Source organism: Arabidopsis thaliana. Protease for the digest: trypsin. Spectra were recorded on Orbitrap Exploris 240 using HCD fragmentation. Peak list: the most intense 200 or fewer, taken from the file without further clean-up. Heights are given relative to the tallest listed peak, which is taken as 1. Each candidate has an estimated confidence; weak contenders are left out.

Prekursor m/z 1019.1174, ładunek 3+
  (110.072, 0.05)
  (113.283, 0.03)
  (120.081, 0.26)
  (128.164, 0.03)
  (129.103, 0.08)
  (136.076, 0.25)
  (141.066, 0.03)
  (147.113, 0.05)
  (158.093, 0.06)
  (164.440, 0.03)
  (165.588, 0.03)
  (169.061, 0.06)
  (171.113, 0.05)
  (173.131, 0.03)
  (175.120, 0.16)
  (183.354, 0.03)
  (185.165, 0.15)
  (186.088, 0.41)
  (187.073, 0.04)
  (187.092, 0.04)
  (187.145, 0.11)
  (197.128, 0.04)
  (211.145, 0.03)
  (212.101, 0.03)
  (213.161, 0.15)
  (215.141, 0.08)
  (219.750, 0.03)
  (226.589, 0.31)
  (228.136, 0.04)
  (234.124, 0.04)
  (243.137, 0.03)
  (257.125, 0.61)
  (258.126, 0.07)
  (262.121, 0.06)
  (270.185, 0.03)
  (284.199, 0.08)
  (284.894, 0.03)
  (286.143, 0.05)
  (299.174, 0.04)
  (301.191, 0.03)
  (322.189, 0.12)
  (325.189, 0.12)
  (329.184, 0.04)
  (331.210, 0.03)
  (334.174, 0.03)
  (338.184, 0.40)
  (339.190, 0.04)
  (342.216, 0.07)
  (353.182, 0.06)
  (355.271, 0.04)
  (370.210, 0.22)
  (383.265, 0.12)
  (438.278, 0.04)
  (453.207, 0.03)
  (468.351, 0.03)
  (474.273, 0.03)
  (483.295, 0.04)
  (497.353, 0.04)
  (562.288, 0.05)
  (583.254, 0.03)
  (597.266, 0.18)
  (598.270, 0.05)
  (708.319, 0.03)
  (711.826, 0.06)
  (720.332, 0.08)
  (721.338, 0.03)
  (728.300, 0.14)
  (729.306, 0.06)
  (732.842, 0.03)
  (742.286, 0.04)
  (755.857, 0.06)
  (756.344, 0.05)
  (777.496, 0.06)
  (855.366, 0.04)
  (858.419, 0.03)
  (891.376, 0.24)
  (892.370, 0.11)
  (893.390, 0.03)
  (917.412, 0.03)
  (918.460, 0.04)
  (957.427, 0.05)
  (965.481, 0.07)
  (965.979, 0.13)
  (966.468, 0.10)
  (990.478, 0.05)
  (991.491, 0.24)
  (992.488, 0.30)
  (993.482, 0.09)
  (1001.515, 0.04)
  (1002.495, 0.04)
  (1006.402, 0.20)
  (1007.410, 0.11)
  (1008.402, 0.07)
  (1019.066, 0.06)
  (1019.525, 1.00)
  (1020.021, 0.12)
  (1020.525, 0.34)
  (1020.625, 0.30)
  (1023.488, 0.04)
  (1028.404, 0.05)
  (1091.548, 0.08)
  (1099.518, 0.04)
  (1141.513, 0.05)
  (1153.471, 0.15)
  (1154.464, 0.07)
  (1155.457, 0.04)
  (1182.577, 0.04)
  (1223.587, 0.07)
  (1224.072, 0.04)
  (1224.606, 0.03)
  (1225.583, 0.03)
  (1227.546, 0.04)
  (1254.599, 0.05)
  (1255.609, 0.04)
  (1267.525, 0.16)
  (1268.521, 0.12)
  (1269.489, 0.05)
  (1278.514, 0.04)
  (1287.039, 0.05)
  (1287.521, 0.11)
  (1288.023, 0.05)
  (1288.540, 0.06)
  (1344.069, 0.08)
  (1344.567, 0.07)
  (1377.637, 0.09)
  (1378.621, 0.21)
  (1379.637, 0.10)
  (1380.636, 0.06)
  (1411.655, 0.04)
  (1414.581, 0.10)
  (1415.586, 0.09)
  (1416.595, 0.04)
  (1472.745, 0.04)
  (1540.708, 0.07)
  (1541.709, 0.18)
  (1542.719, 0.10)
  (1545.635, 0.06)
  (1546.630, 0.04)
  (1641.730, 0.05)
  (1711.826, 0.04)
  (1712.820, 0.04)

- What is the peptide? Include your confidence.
  * ANALITNEEHMSQAMFNFDYMGSDYR | 99%

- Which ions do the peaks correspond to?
  110.072 Imm-H, 120.081 Imm-F, 136.076 Imm-Y, 158.093 a2, 169.061 b2-17, 175.120 y1, 186.088 b2, 187.092 b2 13C, 187.145 internal IT-28, 197.128 internal IT-18, 215.141 internal IT, 234.124 internal FN-28, 257.125 b3, 262.121 internal FN, 299.174 internal NAL, 329.184 internal ITN, 338.184 y2, 339.190 y2 13C, 342.216 a4, 353.182 b4-17, 370.210 b4, 453.207 y3, 483.295 b5, 597.266 y5, 598.270 y5 13C, 711.826 b13-17^2, 720.332 b13^2, 728.300 y6, 729.306 y6 13C, 755.857 b14^2, 891.376 y7, 1006.402 y8, 1007.410 y8 13C, 1153.471 y9, 1267.525 y10, 1268.521 y10 13C, 1278.514 y21-17^2, 1287.039 y21^2, 1414.581 y11, 1415.586 y11 13C, 1416.595 y11 13C2, 1545.635 y12, 1546.630 y12 13C, 1641.730 b15

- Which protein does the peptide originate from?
  Mitochondrial import receptor subunit TOM40-1 (TOM40-1, Q9LHE5), residues 133 to 158; the same sequence is also encoded elsewhere (other genes: 2).

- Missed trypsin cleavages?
  Count: 0.